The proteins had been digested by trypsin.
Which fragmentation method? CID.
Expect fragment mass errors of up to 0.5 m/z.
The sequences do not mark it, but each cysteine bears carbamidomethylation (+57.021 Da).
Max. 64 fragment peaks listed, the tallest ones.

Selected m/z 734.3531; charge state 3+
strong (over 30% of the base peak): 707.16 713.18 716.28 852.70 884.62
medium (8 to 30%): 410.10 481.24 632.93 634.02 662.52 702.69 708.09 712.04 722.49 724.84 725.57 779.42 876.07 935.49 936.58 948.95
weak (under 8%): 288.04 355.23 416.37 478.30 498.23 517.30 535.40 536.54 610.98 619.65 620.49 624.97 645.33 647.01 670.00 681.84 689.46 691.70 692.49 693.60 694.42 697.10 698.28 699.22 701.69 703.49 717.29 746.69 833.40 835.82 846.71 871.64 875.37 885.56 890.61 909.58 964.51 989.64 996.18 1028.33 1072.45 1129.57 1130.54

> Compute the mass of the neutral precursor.
It comes to 2200.037 Da, via (m/z − 1.00728) × 3.

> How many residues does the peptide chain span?
22 residues.

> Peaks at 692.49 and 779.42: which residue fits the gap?
The residue mass of serine (S) is 87.03, which matches the gap of 86.93.

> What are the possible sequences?
GTFKPYGSAYGHGVSGVNM(+15.99)GAK
Chance of being right: 99%

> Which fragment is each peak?
y7 692.49
y8 +S 779.42
y10 +GV 935.49
y13^2 +YGH 647.01
y18^2 884.62
y19^2 +K 948.95
y19^3 632.93
b9 909.58
b12^2 +YGH 634.02
b13^2 +G 662.52
b14^2 +V 712.04
b17^2 +SGV 833.40
b18^2 +N 890.61
y10 M+1 936.58